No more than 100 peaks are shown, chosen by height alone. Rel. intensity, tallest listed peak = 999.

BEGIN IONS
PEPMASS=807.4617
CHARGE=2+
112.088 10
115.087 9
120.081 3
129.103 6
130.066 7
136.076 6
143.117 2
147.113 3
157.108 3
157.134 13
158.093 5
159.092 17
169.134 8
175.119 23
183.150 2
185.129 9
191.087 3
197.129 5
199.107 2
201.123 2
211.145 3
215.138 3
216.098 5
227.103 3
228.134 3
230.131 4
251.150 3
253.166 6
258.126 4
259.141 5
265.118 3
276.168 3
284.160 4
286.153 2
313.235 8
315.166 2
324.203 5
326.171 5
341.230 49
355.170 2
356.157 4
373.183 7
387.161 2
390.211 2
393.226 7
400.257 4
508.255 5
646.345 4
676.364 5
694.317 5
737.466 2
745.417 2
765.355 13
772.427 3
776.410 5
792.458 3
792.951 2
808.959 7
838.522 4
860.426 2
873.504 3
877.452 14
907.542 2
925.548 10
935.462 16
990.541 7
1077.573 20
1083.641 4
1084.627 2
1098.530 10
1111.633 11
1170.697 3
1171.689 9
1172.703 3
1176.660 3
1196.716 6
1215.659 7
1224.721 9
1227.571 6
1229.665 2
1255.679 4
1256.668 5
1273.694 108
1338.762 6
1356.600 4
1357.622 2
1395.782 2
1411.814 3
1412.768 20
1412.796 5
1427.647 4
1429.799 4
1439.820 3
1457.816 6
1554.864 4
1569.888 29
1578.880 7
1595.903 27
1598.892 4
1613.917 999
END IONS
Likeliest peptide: ALRPVSLTSWLNTR - probable, 90%
Modified residues: none
Calculated mass: 1612.9049 Da
Error: +2.4 ppm
Intensity explained: 81%
Protein: Secreted protein (SRIMR7_38475, A0ABY3ZCP7)
Position in protein: 107-120
Taxon: Streptomyces rimosus
Neutral mass: 1612.909 Da
Residues whose order the peaks leave open: A1-L2, P4-V5
Peak labels:
1613.917,p
1273.694,y11
341.230,b3
175.119,y1
1077.573,y9
1412.768,y12-NH3
159.092,immonium W
877.452,y7
157.134,a2
1111.633,b10
925.548,b9
112.088,immonium R-NH3
1224.721,b11
185.129,b2
313.235,a3
373.183,y3-NH3
990.541,y8
1338.762,b12
1196.716,a11
158.093,y1-NH3
776.410,y6
259.141,y2-NH3
1256.668,y11-NH3
324.203,b3-NH3
284.160,int(PVS)
838.522,b8
1255.679,y11-H2O
1083.641,a10
1429.799,y12
276.168,y2
157.108,y1-H2O
860.426,y7-NH3
907.542,b9-H2O
390.211,y3
737.466,b7

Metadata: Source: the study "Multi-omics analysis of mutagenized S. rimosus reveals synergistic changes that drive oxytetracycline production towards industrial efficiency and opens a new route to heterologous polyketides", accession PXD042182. The sample was sourced from Streptomyces rimosus subsp. rimosus. Glass-bead lysis in ammonium bicarbonate, trifluoroethanol, DTT/iodoacetamide, trypsin digestion, SepPak cleanup; nanoLC C18 67 min gradient on Q Exactive Plus, data-dependent top 10 HCD; MaxQuant label-free quantification. Conditions of this sample: material: cells. The protease here was trypsin. The peak lists were processed by MaxQuant, which moves fragments of known charge to their 1+ m/z.